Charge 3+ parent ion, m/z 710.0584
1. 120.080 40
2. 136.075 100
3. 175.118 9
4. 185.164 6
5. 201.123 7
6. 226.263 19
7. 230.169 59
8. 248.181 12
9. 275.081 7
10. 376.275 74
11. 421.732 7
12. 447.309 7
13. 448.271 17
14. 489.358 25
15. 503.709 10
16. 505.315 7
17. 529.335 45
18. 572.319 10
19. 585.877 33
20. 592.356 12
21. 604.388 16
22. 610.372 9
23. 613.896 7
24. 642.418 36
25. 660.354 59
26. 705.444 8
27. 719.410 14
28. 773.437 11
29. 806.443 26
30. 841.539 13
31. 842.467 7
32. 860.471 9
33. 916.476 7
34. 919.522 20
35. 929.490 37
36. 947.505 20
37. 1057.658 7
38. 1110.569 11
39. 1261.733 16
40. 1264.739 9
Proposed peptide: (+229.16)-FAPDISSYVLSDDIK(+229.16)
P(correct): 99%
Modifications: a TMT 6/10/11-plex tag on the N-terminus and a TMT 6/10/11-plex tag on K15
Theoretical neutral mass: 2127.1505 Da
Share of listed intensity explained: 65%
Backbone bonds with an ion: 12 of 14
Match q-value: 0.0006
From protein: BLOC-2 complex member HPS3 (HPS3, Q969F9)
Observed mass: 2127.153 Da
Assignments: 136.075 is immonium Y, 376.275 is y1, 230.169 is intact tag, 660.354 is b4, 120.080 is immonium F, 929.490 is b7-H2O, 806.443 is y5, 489.358 is y2, 919.522 is y6, 947.505 is b7, 448.271 is b2, 604.388 is y3, 719.410 is y4, 773.437 is b5, 1110.569 is b8, 860.471 is b6, 842.467 is b6-H2O, 201.123 is int IS

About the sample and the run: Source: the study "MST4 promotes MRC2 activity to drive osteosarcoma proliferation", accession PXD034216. Organism: Homo sapiens. Sample conditions: strain: SaOS-2; material: osteosarcoma cells; tmt mix: MST4 overexpression and empty vector control, three replicates each. Digest: trypsin. Which instrument and fragmentation? Orbitrap Fusion and HCD.